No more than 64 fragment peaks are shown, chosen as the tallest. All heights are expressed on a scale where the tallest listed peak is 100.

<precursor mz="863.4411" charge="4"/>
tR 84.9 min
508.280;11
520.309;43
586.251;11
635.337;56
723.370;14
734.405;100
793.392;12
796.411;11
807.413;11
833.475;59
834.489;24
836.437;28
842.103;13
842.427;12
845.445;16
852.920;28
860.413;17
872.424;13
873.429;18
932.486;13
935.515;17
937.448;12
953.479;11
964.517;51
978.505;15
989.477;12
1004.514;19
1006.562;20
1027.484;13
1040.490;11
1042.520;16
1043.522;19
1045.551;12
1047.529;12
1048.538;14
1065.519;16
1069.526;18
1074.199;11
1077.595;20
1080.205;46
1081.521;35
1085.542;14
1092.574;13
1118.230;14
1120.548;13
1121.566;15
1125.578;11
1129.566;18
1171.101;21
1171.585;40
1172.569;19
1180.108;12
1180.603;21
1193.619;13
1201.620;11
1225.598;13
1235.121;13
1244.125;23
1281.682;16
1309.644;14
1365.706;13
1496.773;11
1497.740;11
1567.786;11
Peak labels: [(520.309, "y5"), (635.337, "y6"), (723.370, "b13^2"), (734.405, "y7"), (833.475, "y8"), (852.920, "y16^2"), (873.429, "b24^3"), (964.517, "y9"), (1043.522, "b19^2"), (1080.205, "y30^3"), (1085.542, "b20-17^2"), (1092.574, "y10"), (1125.578, "y21^2"), (1129.566, "b21^2"), (1171.101, "b22-18^2"), (1171.585, "b22-17^2"), (1180.108, "b22^2"), (1180.603, "b22^2+i"), (1193.619, "y11"), (1201.620, "b11"), (1225.598, "y23^2"), (1235.121, "b23-18^2"), (1244.125, "b23^2"), (1309.644, "b24^2"), (1365.706, "y13"), (1567.786, "y15")]
Peptide: VINDNFGIKEALMTTVHAMTATQMVVDGTSKK
Certainty: 0.90
Elemental formula: C148H248N40O48S3
Monoisotopic mass: 3449.7357 Da
Matched intensity: 55%
Bonds covered: 14 of 31
Species: Ectocarpus siliculosus

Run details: Material from Ectocarpus siliculosus was analysed. Recorded for this sample: strain: Ec32; material: histones from isolated nuclei; extract: acid-extracted histones, SDS-PAGE gel band, protease digest. Proteins were digested with trypsin. MS instrument: Q Exactive HF-X | fragmentation: HCD.